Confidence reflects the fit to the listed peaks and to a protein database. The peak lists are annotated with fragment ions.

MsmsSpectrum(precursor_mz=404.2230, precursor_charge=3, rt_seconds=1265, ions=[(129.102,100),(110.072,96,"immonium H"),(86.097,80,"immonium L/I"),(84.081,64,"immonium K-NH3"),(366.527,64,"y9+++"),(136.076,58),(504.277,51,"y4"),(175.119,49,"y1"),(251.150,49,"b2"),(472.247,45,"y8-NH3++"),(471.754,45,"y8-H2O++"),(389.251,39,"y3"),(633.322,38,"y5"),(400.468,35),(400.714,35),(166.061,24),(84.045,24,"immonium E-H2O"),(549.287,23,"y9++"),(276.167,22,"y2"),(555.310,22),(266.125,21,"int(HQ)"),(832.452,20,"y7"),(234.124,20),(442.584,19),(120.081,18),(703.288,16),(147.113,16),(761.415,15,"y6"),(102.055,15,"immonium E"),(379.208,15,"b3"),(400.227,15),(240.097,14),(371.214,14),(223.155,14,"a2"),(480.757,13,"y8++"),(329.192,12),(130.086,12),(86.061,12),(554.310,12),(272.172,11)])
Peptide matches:
  LHQAKEDLTR, almost certain, 99%
Formula: C51H87N17O17
Calculated monoisotopic mass: 1209.6466 Da
Precursor error: +0.5 ppm
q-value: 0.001
Protein match: Keratin, type II cytoskeletal 79 (KRT79, Q5XKE5)
Protein's organism: Homo sapiens
Measured neutral mass: 1209.647 Da
Residues whose order the peaks leave open: none

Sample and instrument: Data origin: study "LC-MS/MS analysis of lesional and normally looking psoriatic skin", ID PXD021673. The sample under study is from Homo sapiens. Sample details: material: healthy skin; clinical group: healthy volunteer. Protease: trypsin. Instrument and fragmentation method: Q Exactive, HCD.